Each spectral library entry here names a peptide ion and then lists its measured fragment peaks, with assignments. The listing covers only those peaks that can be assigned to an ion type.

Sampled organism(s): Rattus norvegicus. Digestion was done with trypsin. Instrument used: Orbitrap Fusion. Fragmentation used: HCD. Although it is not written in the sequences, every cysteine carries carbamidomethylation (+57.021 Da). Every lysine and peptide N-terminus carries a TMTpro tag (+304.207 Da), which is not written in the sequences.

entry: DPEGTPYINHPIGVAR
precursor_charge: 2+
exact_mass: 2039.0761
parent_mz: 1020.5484
ions:
- [175.119, 9, "y1+"]
- [268.166, 3, "PIG internal"]
- [305.214, 8, "whole tag"]
- [367.234, 5, "PIGV internal"]
- [402.246, 6, "y4+"]
- [420.241, 100, "b1+"]
- [488.250, 3, "PYIN internal"]
- [595.356, 4, "y6-NH3+"]
- [612.384, 22, "y6+"]
- [625.310, 7, "PYINH internal"]
- [646.337, 6, "b3+"]
- [703.359, 6, "b4+"]
- [749.441, 12, "y7+"]
- [786.397, 3, "b5-H2O+"]
- [804.406, 8, "b5+"]
- [863.485, 10, "y8+"]
- [976.568, 4, "y9+"]
- [1236.684, 22, "y11+"]
- [1394.756, 15, "y13+"]
- [1602.839, 8, "y15-H2O+"]
- [1603.829, 11, "y15-NH3+"]
- [1620.849, 76, "y15+"]
ID confidence: very strong

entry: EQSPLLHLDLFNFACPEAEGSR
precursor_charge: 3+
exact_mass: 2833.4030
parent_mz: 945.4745
ions:
- [175.119, 13, "y1+"]
- [223.156, 17, "LH-CO internal"]
- [227.103, 8, "PE internal"]
- [251.150, 28, "LH internal"]
- [298.140, 9, "PEA internal"]
- [319.173, 34, "y3+"]
- [366.177, 27, "HLD internal"]
- [434.257, 27, "b1+"]
- [479.262, 12, "LHLD internal"]
- [519.253, 33, "y5+"]
- [555.318, 34, "b7++"]
- [562.316, 25, "b2+"]
- [611.860, 7, "b8++"]
- [621.353, 9, "a3+"]
- [631.338, 31, "b3-H2O+"]
- [649.348, 64, "b3+"]
- [669.373, 61, "b9++"]
- [725.916, 11, "b10++"]
- [728.320, 6, "y7-NH3+"]
- [745.348, 37, "y7+"]
- [831.490, 26, "a5+"]
- [859.485, 100, "b5+"]
- [905.379, 18, "y8+"]
- [972.569, 89, "b6+"]
- [976.416, 29, "y9+"]
- [1123.485, 20, "y10+"]
- [1220.501, 8, "y11-NH3+"]
- [1237.527, 25, "y11+"]
- [1384.596, 24, "y12+"]
- [1497.680, 19, "y13+"]
- [1612.708, 22, "y14+"]
- [1725.791, 11, "y15+"]
ID confidence: very strong

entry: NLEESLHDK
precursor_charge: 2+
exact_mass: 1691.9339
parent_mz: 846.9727
ions:
- [253.093, 12, "HD internal"]
- [305.215, 42, "whole tag"]
- [391.263, 19, "a1+"]
- [419.257, 68, "b1+"]
- [451.320, 100, "y1+"]
- [504.346, 11, "a2+"]
- [532.342, 25, "b2+"]
- [566.347, 53, "y2+"]
- [633.389, 9, "a3+"]
- [661.385, 43, "b3+"]
- [703.406, 71, "y3+"]
- [762.432, 11, "a4+"]
- [790.428, 40, "b4+"]
- [816.489, 10, "y4+"]
- [849.464, 9, "a5+"]
- [859.449, 19, "b5-H2O+"]
- [877.460, 42, "b5+"]
- [903.523, 22, "y5+"]
- [962.546, 9, "a6+"]
- [972.531, 18, "b6-H2O+"]
- [990.543, 23, "b6+"]
- [1032.563, 12, "y6+"]
- [1127.604, 21, "b7+"]
- [1242.628, 21, "b8+"]
ID confidence: very strong

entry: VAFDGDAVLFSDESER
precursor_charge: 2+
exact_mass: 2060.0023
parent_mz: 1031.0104
ions:
- [120.081, 12, "Imm-F"]
- [158.093, 14, "y1-NH3+"]
- [175.119, 50, "y1+"]
- [203.066, 5, "SD internal"]
- [304.162, 6, "y2+"]
- [305.214, 39, "whole tag"]
- [343.161, 5, "GDAV internal"]
- [374.167, 5, "y3-NH3+"]
- [376.288, 59, "a1+"]
- [391.194, 33, "y3+"]
- [404.283, 89, "b1+"]
- [475.320, 44, "b2+"]
- [502.227, 19, "y4-H2O+"]
- [520.237, 100, "y4+"]
- [594.393, 7, "a3+"]
- [622.389, 9, "b3+"]
- [635.263, 6, "y5+"]
- [722.296, 8, "y6+"]
- [737.418, 29, "b4+"]
- [869.363, 14, "y7+"]
- [909.464, 26, "b6+"]
- [980.501, 19, "b7+"]
- [982.446, 12, "y8+"]
- [1079.570, 13, "b8+"]
- [1134.543, 6, "y10-H2O+"]
- [1152.553, 87, "y10+"]
- [1324.602, 66, "y12+"]
- [1586.696, 6, "y14+"]
- [1657.725, 13, "y15+"]
ID confidence: very strong

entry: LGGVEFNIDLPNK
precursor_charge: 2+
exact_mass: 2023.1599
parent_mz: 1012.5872
ions:
- [120.081, 4, "Imm-F"]
- [305.214, 35, "whole tag"]
- [343.161, 4, "NID internal"]
- [390.304, 22, "a1+"]
- [418.299, 44, "b1+"]
- [451.320, 37, "y1+"]
- [475.320, 15, "b2+"]
- [532.342, 26, "b3+"]
- [548.337, 4, "y2-NH3+"]
- [565.364, 8, "y2+"]
- [603.415, 12, "a4+"]
- [631.411, 24, "b4+"]
- [662.416, 100, "y3+"]
- [732.457, 7, "a5+"]
- [760.453, 26, "b5+"]
- [775.500, 22, "y4+"]
- [879.524, 8, "a6+"]
- [890.526, 4, "y5+"]
- [907.518, 11, "b6+"]
- [993.571, 3, "a7+"]
- [1021.564, 19, "b7+"]
- [1117.648, 3, "y7+"]
- [1249.673, 23, "b9+"]
- [1362.761, 4, "b10+"]
ID confidence: very strong

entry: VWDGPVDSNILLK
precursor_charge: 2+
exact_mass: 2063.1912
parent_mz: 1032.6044
ions:
- [202.082, 6, "SN internal"]
- [305.214, 68, "whole tag"]
- [312.155, 8, "PVD internal"]
- [315.166, 10, "SNI internal"]
- [376.288, 57, "a1+"]
- [404.283, 98, "b1+"]
- [434.294, 6, "y1-NH3+"]
- [451.320, 100, "y1+"]
- [564.404, 42, "y2+"]
- [590.362, 7, "b2+"]
- [677.489, 26, "y3+"]
- [705.390, 71, "b3+"]
- [762.411, 16, "b4+"]
- [1073.557, 9, "b7+"]
- [1074.559, 12, "b7+ isotope"]
ID confidence: very strong